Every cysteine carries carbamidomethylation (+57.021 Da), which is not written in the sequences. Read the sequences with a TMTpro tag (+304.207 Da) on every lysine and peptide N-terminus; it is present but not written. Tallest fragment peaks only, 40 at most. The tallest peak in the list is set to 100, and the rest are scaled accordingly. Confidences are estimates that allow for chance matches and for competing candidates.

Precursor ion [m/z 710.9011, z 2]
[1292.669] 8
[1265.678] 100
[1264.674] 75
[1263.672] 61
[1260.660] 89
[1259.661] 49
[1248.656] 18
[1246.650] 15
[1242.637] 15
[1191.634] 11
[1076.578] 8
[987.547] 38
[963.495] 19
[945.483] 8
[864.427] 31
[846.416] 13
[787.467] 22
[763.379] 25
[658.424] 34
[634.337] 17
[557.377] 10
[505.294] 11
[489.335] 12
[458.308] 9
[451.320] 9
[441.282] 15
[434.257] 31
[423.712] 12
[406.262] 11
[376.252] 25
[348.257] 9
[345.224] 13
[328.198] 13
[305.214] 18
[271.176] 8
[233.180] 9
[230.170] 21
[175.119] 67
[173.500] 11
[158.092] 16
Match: EAEETVLGLR
Posterior probability: 99%
Modifications: only the fixed ones
Molecular formula: C55[13C]7H106N14[15N]2O21
Error: -1.2 ppm
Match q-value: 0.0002
Protein's organism: Rattus norvegicus
Assignments:
y1	175.119
y9	987.547
y6	658.424
b1	434.257
b5	864.427
b4	763.379
y7	787.467
b6	963.495
whole tag	305.214
b3	634.337
y1-17	158.092
y4-17	441.282
y3	345.224
y3-17	328.198
b5-18	846.416
b2	505.294
a1	406.262
y5	557.377
y4	458.308
b7	1076.578
y2-17	271.176
b6-18	945.483

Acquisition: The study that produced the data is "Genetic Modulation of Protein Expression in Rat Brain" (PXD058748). The sample analysed here came from Rattus norvegicus. Sample details: material: whole brain. For digestion, trypsin was used. Precursors were fragmented using HCD; instrument: Orbitrap Fusion.